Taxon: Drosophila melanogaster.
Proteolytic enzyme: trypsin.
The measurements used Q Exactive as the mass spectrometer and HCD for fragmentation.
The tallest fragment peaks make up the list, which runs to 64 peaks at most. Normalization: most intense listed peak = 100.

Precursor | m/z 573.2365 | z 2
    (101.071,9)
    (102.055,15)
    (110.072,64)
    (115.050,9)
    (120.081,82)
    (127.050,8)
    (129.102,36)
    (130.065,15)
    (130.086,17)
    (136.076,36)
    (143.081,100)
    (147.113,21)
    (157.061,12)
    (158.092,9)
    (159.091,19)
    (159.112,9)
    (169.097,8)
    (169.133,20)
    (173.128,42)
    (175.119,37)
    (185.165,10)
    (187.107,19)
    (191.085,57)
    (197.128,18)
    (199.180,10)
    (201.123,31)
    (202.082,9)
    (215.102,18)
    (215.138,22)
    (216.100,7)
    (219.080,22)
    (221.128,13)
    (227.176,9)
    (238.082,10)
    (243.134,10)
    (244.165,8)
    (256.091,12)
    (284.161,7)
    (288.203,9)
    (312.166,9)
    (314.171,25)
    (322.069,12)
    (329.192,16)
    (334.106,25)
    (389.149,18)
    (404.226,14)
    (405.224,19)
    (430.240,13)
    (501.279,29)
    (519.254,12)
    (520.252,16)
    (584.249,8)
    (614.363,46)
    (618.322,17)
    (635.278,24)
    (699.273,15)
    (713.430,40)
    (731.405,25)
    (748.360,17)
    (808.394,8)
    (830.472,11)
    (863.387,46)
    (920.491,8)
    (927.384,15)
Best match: SMDIDDFM(ox)R
Match confidence: very strong
Intensity explained: 29% | Cleavages seen: 5 of 8 | Precursor neutral mass: 1144.458 Da | Residues whose order the peaks leave open: S1-M2, D6-M8
Peak assignments:
    (101.071,9) unknown
    (102.055,15) unknown
    (110.072,64) unknown
    (115.050,9) unknown
    (120.081,82) immonium F
    (127.050,8) unknown
    (129.102,36) unknown
    (130.065,15) unknown
    (130.086,17) unknown
    (136.076,36) unknown
    (143.081,100) unknown
    (147.113,21) unknown
    (157.061,12) unknown
    (158.092,9) y1-NH3
    (159.091,19) unknown
    (159.112,9) unknown
    (169.097,8) unknown
    (169.133,20) unknown
    (173.128,42) unknown
    (175.119,37) y1
    (185.165,10) unknown
    (187.107,19) unknown
    (191.085,57) a2
    (197.128,18) unknown
    (199.180,10) unknown
    (201.123,31) unknown
    (202.082,9) unknown
    (215.102,18) unknown
    (215.138,22) unknown
    (216.100,7) unknown
    (219.080,22) b2
    (221.128,13) unknown
    (227.176,9) unknown
    (238.082,10) unknown
    (243.134,10) unknown
    (244.165,8) unknown
    (256.091,12) unknown
    (284.161,7) unknown
    (288.203,9) unknown
    (312.166,9) unknown
    (314.171,25) unknown
    (322.069,12) unknown
    (329.192,16) unknown
    (334.106,25) b3
    (389.149,18) unknown
    (404.226,14) unknown
    (405.224,19) y3-CH4SO
    (430.240,13) unknown
    (501.279,29) unknown
    (519.254,12) unknown
    (520.252,16) y4-CH4SO
    (584.249,8) y4
    (614.363,46) unknown
    (618.322,17) unknown
    (635.278,24) y5-CH4SO
    (699.273,15) y5
    (713.430,40) unknown
    (731.405,25) unknown
    (748.360,17) y6-CH4SO
    (808.394,8) unknown
    (830.472,11) unknown
    (863.387,46) y7-CH4SO
    (920.491,8) unknown
    (927.384,15) y7